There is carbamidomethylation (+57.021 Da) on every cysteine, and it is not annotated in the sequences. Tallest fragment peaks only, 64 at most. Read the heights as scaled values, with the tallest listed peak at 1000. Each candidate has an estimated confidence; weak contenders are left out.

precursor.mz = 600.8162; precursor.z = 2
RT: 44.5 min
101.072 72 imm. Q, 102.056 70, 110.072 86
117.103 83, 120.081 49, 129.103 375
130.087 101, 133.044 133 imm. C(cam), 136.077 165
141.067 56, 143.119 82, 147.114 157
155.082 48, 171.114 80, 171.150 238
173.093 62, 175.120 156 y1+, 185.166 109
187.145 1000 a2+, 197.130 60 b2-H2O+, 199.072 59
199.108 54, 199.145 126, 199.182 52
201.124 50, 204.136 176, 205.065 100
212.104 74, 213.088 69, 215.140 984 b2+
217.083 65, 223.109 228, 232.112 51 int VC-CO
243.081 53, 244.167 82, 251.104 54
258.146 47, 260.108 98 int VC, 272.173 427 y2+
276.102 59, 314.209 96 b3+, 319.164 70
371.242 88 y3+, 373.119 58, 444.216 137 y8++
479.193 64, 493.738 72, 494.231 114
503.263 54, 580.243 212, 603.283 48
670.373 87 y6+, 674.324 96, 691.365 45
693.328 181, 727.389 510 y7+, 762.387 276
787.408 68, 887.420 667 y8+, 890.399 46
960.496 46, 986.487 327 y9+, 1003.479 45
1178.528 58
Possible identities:
- TLVCGGNQVPR (99%)
Modifications: only the fixed ones; Formula: C49H85N17O16S; Mass error: +8.1 ppm; Matched intensity: 51%; Bond coverage: 7 of 10; Taxon: Homo sapiens; Stretches of unproven order: T1-L2, G6-Q8

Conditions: Sample species: Homo sapiens. Recorded for this sample: method: Q Exactive, LC-MS/MS. Precursor fragmentation: HCD.